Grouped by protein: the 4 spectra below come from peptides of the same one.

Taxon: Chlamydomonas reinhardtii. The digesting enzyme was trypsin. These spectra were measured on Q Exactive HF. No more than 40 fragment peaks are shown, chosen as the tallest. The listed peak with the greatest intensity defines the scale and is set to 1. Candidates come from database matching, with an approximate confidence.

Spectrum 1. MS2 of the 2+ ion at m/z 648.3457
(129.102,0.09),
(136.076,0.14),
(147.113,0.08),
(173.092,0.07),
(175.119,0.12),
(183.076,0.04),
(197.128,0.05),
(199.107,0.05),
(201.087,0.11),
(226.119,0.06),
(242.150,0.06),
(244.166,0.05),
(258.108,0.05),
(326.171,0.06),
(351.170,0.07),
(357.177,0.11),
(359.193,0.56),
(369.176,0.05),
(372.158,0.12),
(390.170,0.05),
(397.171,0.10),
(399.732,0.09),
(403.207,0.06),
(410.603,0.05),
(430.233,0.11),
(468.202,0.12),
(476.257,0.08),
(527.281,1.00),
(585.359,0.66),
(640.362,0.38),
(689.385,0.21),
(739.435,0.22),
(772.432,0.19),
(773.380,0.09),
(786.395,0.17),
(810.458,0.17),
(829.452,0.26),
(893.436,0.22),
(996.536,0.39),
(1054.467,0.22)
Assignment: EAVDAAVIPAPDK
Posterior probability: 0.99
Next best: none
Peak labels:
(129.102,0.09) y1-18,
(136.076,0.14) unknown,
(147.113,0.08) y1,
(173.092,0.07) a2,
(175.119,0.12) unknown,
(183.076,0.04) b2-18,
(197.128,0.05) unknown,
(199.107,0.05) unknown,
(201.087,0.11) b2,
(226.119,0.06) unknown,
(242.150,0.06) internal-AAV,
(244.166,0.05) unknown,
(258.108,0.05) internal-DAA,
(326.171,0.06) unknown,
(351.170,0.07) unknown,
(357.177,0.11) internal-AVDA,
(359.193,0.56) y3,
(369.176,0.05) unknown,
(372.158,0.12) unknown,
(390.170,0.05) unknown,
(397.171,0.10) b4-18,
(399.732,0.09) unknown,
(403.207,0.06) unknown,
(410.603,0.05) unknown,
(430.233,0.11) y4,
(468.202,0.12) unknown,
(476.257,0.08) unknown,
(527.281,1.00) y5,
(585.359,0.66) unknown,
(640.362,0.38) y6,
(689.385,0.21) unknown,
(739.435,0.22) y7,
(772.432,0.19) unknown,
(773.380,0.09) unknown,
(786.395,0.17) unknown,
(810.458,0.17) unknown,
(829.452,0.26) unknown,
(893.436,0.22) unknown,
(996.536,0.39) y10,
(1054.467,0.22) unknown

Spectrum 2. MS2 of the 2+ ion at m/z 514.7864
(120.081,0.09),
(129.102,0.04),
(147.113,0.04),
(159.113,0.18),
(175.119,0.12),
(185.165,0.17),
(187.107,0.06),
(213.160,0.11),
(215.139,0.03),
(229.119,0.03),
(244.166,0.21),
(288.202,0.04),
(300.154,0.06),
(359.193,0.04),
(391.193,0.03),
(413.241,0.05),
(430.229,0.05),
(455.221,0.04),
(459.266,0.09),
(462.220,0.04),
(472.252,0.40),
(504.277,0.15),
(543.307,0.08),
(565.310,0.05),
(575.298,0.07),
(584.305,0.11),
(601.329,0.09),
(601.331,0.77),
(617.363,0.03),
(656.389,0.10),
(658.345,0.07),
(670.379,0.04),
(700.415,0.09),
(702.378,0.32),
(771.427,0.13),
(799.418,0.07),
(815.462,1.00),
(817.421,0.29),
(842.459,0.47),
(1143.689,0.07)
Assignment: SVADLLADPK
Posterior probability: 0.99
Next best: none
Peak labels:
(120.081,0.09) unknown,
(129.102,0.04) y1-18,
(147.113,0.04) y1,
(159.113,0.18) a2,
(175.119,0.12) unknown,
(185.165,0.17) unknown,
(187.107,0.06) b2,
(213.160,0.11) unknown,
(215.139,0.03) unknown,
(229.119,0.03) unknown,
(244.166,0.21) y2,
(288.202,0.04) unknown,
(300.154,0.06) internal-ADL,
(359.193,0.04) y3,
(391.193,0.03) unknown,
(413.241,0.05) internal-ADLL,
(430.229,0.05) y4,
(455.221,0.04) unknown,
(459.266,0.09) unknown,
(462.220,0.04) unknown,
(472.252,0.40) unknown,
(504.277,0.15) unknown,
(543.307,0.08) y5,
(565.310,0.05) unknown,
(575.298,0.07) unknown,
(584.305,0.11) unknown,
(601.329,0.09) unknown,
(601.331,0.77) unknown,
(617.363,0.03) unknown,
(656.389,0.10) y6,
(658.345,0.07) unknown,
(670.379,0.04) b7,
(700.415,0.09) unknown,
(702.378,0.32) unknown,
(771.427,0.13) y7,
(799.418,0.07) unknown,
(815.462,1.00) unknown,
(817.421,0.29) unknown,
(842.459,0.47) y8,
(1143.689,0.07) unknown

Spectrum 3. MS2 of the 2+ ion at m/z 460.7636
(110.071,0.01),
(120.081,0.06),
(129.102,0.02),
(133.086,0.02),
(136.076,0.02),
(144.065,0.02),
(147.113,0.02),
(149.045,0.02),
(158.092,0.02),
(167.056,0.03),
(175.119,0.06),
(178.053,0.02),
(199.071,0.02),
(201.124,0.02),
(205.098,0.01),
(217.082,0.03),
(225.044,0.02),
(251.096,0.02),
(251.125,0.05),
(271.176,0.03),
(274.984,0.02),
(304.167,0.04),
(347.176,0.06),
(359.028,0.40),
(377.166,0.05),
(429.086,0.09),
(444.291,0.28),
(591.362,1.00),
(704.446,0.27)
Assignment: DTIFGVLR
Posterior probability: 0.99
Next best: none
Peak labels:
(110.071,0.01) unknown,
(120.081,0.06) immonium F,
(129.102,0.02) unknown,
(133.086,0.02) unknown,
(136.076,0.02) unknown,
(144.065,0.02) unknown,
(147.113,0.02) unknown,
(149.045,0.02) unknown,
(158.092,0.02) y1-17,
(167.056,0.03) unknown,
(175.119,0.06) y1,
(178.053,0.02) unknown,
(199.071,0.02) b2-18,
(201.124,0.02) unknown,
(205.098,0.01) internal-FG,
(217.082,0.03) b2,
(225.044,0.02) unknown,
(251.096,0.02) unknown,
(251.125,0.05) unknown,
(271.176,0.03) y2-17,
(274.984,0.02) unknown,
(304.167,0.04) internal-FGV,
(347.176,0.06) unknown,
(359.028,0.40) unknown,
(377.166,0.05) unknown,
(429.086,0.09) unknown,
(444.291,0.28) y4,
(591.362,1.00) y5,
(704.446,0.27) y6

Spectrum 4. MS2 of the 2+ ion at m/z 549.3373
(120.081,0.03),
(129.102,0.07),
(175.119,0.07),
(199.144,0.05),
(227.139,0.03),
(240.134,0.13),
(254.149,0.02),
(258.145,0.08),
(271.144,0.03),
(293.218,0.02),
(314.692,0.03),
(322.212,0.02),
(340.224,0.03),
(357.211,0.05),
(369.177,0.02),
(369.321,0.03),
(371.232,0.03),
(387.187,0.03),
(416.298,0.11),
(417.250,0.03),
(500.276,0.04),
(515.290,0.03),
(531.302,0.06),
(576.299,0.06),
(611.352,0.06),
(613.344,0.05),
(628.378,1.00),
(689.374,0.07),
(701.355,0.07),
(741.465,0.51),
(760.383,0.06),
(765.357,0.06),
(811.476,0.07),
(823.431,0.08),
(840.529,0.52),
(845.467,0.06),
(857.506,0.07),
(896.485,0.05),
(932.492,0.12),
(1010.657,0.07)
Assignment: GSIVLPDKLR
Posterior probability: 0.99
Next best: none
Peak labels:
(120.081,0.03) unknown,
(129.102,0.07) unknown,
(175.119,0.07) y1,
(199.144,0.05) unknown,
(227.139,0.03) unknown,
(240.134,0.13) b3-18,
(254.149,0.02) unknown,
(258.145,0.08) b3,
(271.144,0.03) unknown,
(293.218,0.02) unknown,
(314.692,0.03) y5^2,
(322.212,0.02) unknown,
(340.224,0.03) unknown,
(357.211,0.05) b4,
(369.177,0.02) unknown,
(369.321,0.03) unknown,
(371.232,0.03) y6^2,
(387.187,0.03) unknown,
(416.298,0.11) y3,
(417.250,0.03) unknown,
(500.276,0.04) unknown,
(515.290,0.03) unknown,
(531.302,0.06) unknown,
(576.299,0.06) unknown,
(611.352,0.06) y5-17,
(613.344,0.05) unknown,
(628.378,1.00) y5,
(689.374,0.07) unknown,
(701.355,0.07) unknown,
(741.465,0.51) y6,
(760.383,0.06) unknown,
(765.357,0.06) unknown,
(811.476,0.07) unknown,
(823.431,0.08) unknown,
(840.529,0.52) y7,
(845.467,0.06) unknown,
(857.506,0.07) unknown,
(896.485,0.05) unknown,
(932.492,0.12) unknown,
(1010.657,0.07) unknown

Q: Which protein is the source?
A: Alanine--tRNA ligase (CHLRE_02g143200v5, A0A2K3E3Y9).

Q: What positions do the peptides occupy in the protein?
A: DTIFGVLR (585-592), GSIVLPDKLR (832-841), SVADLLADPK (908-917), EAVDAAVIPAPDK (1000-1012).

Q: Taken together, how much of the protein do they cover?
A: Out of 1164 residues, 41; that is 4%.